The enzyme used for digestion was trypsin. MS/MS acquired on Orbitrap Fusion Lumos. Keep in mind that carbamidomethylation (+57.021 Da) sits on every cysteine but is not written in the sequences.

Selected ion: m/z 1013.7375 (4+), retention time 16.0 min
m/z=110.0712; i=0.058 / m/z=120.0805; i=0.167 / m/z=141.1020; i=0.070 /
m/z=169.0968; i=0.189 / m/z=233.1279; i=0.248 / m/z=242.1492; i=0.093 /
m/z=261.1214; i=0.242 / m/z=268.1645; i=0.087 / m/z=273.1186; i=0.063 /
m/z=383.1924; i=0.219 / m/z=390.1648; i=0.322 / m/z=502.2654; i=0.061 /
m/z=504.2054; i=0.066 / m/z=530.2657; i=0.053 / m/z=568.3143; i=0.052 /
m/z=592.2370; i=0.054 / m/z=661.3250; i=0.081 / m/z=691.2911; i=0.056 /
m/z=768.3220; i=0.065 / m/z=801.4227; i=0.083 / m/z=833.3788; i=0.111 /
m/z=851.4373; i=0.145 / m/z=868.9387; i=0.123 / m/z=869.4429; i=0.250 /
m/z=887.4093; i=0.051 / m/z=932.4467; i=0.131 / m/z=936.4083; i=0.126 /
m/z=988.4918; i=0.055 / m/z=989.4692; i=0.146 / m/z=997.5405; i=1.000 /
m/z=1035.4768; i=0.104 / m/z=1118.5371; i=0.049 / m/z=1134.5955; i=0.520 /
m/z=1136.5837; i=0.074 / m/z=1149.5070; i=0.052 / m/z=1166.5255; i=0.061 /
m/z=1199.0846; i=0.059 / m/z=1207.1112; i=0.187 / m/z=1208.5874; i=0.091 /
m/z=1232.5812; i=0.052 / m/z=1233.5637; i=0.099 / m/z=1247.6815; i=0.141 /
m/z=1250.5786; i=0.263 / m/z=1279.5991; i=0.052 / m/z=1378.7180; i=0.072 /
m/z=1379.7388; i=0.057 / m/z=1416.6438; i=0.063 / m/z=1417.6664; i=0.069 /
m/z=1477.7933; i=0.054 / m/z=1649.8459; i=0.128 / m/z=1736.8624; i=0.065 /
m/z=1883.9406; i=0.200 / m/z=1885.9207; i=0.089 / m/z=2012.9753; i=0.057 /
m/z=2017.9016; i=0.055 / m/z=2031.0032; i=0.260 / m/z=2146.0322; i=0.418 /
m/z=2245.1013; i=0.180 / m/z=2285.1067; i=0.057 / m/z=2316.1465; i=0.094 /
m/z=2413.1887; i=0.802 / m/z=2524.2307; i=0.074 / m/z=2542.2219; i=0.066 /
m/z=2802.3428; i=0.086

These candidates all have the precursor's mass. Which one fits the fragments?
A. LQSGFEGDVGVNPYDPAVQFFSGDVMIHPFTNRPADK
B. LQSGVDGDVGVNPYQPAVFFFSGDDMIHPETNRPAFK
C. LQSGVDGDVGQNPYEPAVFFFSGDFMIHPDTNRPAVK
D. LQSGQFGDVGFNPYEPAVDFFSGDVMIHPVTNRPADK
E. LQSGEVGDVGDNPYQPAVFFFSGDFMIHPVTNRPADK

Candidate D: LQSGQFGDVGFNPYEPAVDFFSGDVMIHPVTNRPADK. Matched b and y ions stand at 3 for A, 1 for B, 5 for C, 24 for D and 6 for E.

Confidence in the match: near certain
What each peak is: 801.4227 y7, 997.5405 y9 +PV, 1134.5955 y10 +H, 1247.6815 y11 +I, 1378.7180 y12 +M, 1477.7933 y13 +V, 1649.8459 y15 +GD, 1736.8624 y16 +S, 868.9387 y16 2+, 1883.9406 y17 +F, 2031.0032 y18 +F, 2146.0322 y19 +D, 2245.1013 y20 +V, 2316.1465 y21 +A, 2413.1887 y22 +P, 1207.1112 y22 2+, 2542.2219 y23 +E, 2802.3428 y25 +PY, 242.1492 b2 +LQ, 661.3250 b6, 833.3788 b8 +GD, 932.4467 b9 +V, 989.4692 b10 +G, 1250.5786 b12 +FN, 568.3143 y5-H2O, 2012.9753 y18-H2O, 2524.2307 y23-H2O, 1118.5371 b11-H2O, 1232.5812 b12-H2O, 1233.5637 b12-NH3, 141.1020 internal-PA-CO, 169.0968 internal-PA, 233.1279 internal-PY-CO, 261.1214 internal-PY, 268.1645 internal-PAV, 273.1186 internal-QSG, 383.1924 internal-PAVD, 390.1648 internal-PYE, 504.2054 internal-NPYE, 110.0712 immonium H, 120.0805 immonium F, 869.4429 y16 2+ iso1